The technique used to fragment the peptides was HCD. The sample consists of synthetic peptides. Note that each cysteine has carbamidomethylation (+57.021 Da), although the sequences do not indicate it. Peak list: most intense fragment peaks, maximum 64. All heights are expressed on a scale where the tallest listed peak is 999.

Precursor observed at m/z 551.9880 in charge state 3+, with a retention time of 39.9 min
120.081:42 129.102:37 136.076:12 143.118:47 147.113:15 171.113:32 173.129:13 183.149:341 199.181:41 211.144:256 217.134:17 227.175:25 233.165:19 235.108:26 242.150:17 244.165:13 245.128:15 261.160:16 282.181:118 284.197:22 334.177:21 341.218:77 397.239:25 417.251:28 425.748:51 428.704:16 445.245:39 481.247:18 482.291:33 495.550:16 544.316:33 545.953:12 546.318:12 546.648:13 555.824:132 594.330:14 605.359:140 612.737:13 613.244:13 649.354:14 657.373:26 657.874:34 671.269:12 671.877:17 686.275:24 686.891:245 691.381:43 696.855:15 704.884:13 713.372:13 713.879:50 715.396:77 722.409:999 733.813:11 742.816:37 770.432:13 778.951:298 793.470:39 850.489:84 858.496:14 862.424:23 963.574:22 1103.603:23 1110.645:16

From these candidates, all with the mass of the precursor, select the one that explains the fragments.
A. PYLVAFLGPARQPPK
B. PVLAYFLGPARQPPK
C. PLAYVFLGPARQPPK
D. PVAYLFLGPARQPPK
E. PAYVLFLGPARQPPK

C - PLAYVFLGPARQPPK. Totals of matched b and y ions: 16 for A, 16 for B, 22 for C, 16 for D and 16 for E.

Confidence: very strong
Ions assigned: y(1) at 147.113 | y(2) at 244.165 | y(3) at 341.218 | y(3)²⁺ at 171.113 | y(7) at 793.470 | y(7)²⁺ at 397.239 | y(8) at 850.489 | y(8)²⁺ at 425.748 | y(9) at 963.574 | y(9)²⁺ at 482.291 | y(10) at 1110.645 | y(10)²⁺ at 555.824 | y(11)²⁺ at 605.359 | y(12)²⁺ at 686.891 | y(13)²⁺ at 722.409 | y(14)²⁺ at 778.951 | b(2) at 211.144 | b(3) at 282.181 | b(4) at 445.245 | b(5) at 544.316 | b(6) at 691.381 | b(12)²⁺ at 657.373 | y(1)-H2O at 129.102 | y(14)-NH3²⁺ at 770.432 | a(2) at 183.149 | a(4) at 417.251 | internal FL-CO at 233.165 | internal AY at 235.108 | internal FL at 261.160 | internal AYV at 334.177 | internal AYVF at 481.247 | imm F at 120.081 | imm Y at 136.076 | b(12)²⁺ iso1 at 657.874